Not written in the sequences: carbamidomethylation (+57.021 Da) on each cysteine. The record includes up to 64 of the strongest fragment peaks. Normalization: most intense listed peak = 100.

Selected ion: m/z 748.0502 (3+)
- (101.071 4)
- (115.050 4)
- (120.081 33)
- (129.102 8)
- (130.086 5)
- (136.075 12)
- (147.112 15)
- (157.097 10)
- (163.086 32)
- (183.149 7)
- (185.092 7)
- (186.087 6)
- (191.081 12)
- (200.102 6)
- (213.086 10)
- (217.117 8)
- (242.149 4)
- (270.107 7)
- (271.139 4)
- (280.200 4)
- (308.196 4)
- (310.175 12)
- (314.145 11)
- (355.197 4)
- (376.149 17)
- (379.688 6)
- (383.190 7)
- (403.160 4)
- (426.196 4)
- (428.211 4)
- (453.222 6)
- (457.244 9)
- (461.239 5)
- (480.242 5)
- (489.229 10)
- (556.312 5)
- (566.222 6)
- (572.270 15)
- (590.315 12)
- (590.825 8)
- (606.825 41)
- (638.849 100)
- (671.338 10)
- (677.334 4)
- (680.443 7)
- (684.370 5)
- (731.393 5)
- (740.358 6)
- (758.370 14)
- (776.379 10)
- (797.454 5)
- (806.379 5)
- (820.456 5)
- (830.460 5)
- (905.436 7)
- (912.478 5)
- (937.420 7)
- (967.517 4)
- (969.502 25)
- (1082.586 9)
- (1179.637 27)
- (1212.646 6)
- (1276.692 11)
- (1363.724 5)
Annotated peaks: 147.112 -> y1, 310.175 -> y2, 457.244 -> y3, 556.312 -> y4, 684.370 -> y5, 797.454 -> y6, 912.478 -> y7, 969.502 -> y8, 1082.586 -> y9, 1179.637 -> y10, 1276.692 -> y11, 638.849 -> y11²⁺, 1363.724 -> y12, 191.081 -> b1, 403.160 -> b3, 566.222 -> b4, 129.102 -> y1-H2O, 130.086 -> y1-NH3, 163.086 -> a1, 157.097 -> internal-SP-CO, 185.092 -> internal-SP, 213.086 -> internal-PD, 242.149 -> internal-LQ, 308.196 -> internal-PPI, 376.149 -> internal-PDY, 383.190 -> internal-PIGD, 480.242 -> internal-PPIGD, 101.071 -> Imm-Q, 120.081 -> Imm-F, 136.075 -> Imm-Y
Suggested sequence: (carb)-FPDYLTVSPPIGDLQVFYK
Match confidence: 99%
PTMs: carbamylation on the N-terminus
Molecular formula: C108H156N22O30
Monoisotopic mass: 2241.1358 Da
Explained intensity: 61%
Source protein: Arginine--tRNA ligase, cytoplasmic (RARS1, P54136)
Residues: 256-274
Organism: Homo sapiens
Observed mass: 2241.129 Da
Order not shown by the fragments: P2-D3, L5-V7

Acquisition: The sample is from Homo sapiens. Recorded for this sample: material: cell line; strain: 59M. The enzyme used for digestion was trypsin. Fragmentation method: HCD.